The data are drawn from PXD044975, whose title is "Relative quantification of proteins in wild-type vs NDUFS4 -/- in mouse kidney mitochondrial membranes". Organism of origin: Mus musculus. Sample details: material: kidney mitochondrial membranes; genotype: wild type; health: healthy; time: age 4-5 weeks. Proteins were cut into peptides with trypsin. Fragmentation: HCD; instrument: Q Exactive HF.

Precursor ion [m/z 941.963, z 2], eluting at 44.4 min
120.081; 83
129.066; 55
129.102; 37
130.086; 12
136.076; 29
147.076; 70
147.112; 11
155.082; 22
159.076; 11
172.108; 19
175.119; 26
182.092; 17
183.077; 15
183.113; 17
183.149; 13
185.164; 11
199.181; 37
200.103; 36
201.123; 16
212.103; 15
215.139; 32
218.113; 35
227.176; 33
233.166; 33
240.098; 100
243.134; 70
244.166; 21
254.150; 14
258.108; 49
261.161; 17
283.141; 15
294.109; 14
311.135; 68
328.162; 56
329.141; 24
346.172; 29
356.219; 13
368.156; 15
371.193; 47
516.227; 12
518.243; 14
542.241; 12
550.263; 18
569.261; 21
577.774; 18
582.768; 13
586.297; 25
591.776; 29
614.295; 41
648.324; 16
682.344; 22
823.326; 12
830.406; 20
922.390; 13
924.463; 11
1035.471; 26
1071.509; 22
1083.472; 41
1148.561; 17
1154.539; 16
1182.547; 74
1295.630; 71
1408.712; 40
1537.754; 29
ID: FLSEHPGGEEVLLEQAGA (confidence 99%)
Mods: none | Formula: C83H127N21O29 | Cleavages seen: 9 of 17 | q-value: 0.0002
Fragment assignments:
120.081; 83 F immonium
129.066; 55 y2-H2O
129.102; 37 unknown
130.086; 12 unknown
136.076; 29 unknown
147.076; 70 y2
147.112; 11 unknown
155.082; 22 unknown
159.076; 11 unknown
172.108; 19 unknown
175.119; 26 unknown
182.092; 17 unknown
183.077; 15 unknown
183.113; 17 unknown
183.149; 13 unknown
185.164; 11 unknown
199.181; 37 unknown
200.103; 36 y3-H2O
201.123; 16 unknown
212.103; 15 int. PGG
215.139; 32 unknown
218.113; 35 y3
227.176; 33 unknown
233.166; 33 a2
240.098; 100 unknown
243.134; 70 unknown
244.166; 21 unknown
254.150; 14 unknown
258.108; 49 unknown
261.161; 17 b2
283.141; 15 unknown
294.109; 14 unknown
311.135; 68 unknown
328.162; 56 y4-H2O
329.141; 24 unknown
346.172; 29 y4
356.219; 13 int. LLE
368.156; 15 unknown
371.193; 47 int. LEQ
516.227; 12 unknown
518.243; 14 unknown
542.241; 12 b10++
550.263; 18 unknown
569.261; 21 int. PGGEEV
577.774; 18 unknown
582.768; 13 b11-H2O++
586.297; 25 a5
591.776; 29 b11++
614.295; 41 b5
648.324; 16 b12++
682.344; 22 unknown
823.326; 12 unknown
830.406; 20 unknown
922.390; 13 unknown
924.463; 11 unknown
1035.471; 26 unknown
1071.509; 22 unknown
1083.472; 41 b10
1148.561; 17 unknown
1154.539; 16 unknown
1182.547; 74 b11
1295.630; 71 b12
1408.712; 40 b13
1537.754; 29 b14